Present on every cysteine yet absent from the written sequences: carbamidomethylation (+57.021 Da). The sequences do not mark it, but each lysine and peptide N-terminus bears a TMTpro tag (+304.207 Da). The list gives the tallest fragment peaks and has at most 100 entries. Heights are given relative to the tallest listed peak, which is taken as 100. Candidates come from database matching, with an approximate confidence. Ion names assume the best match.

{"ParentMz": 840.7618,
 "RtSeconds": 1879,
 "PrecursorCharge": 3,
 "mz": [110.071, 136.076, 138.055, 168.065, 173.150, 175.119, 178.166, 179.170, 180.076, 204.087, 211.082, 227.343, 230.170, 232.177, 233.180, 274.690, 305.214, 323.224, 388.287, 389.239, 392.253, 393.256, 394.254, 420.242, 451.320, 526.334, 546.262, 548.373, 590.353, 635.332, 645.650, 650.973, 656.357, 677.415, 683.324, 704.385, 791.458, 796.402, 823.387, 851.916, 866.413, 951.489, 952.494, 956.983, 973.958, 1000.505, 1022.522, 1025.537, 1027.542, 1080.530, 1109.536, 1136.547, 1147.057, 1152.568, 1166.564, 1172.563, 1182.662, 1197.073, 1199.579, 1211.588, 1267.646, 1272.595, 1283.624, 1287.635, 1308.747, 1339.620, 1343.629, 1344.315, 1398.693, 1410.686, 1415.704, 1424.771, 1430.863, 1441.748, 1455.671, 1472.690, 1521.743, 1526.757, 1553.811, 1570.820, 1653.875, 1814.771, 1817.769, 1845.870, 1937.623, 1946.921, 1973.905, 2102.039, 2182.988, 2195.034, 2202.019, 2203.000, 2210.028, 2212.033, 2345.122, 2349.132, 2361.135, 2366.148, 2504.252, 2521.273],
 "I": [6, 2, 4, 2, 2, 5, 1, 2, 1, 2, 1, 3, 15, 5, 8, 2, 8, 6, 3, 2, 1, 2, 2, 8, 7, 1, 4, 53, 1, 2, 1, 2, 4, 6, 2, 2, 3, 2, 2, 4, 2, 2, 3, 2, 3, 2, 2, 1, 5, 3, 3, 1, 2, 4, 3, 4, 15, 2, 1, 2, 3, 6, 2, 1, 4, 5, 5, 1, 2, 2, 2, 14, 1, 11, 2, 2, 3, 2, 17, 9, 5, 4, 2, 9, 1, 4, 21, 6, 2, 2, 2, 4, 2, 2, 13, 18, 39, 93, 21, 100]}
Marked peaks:
451.320: y1+ +K
548.373: y2+ +P
274.690: y2++
677.415: y3+ +E
791.458: y4+ +N
951.489: y5+ +C
1080.530: y6+ +E
1000.505: y11++
420.242: b1+ +D
635.332: b3+ +TN
1182.662: b5+ +KD
656.357: b6++ +E
305.214: whole tag
Best hit: DTNKDEEECNEPK - 99%
Chemical formula: C86[13C]21H173N21[15N]6O39S; Calculated mass: 2519.2631 Da; Intensity explained: 17%; Backbone bonds with an ion: 11 of 12; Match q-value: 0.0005; Organism: Rattus norvegicus; Observed mass: 2519.264 Da

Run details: The origin of the sample is Rattus norvegicus. Sample details: material: hippocampus; time: young adult (8 weeks old at start); tmt mix: ethanol gavage and water gavage rats; fraction: 13. Digestion enzyme: trypsin. The spectra were recorded on Q Exactive HF.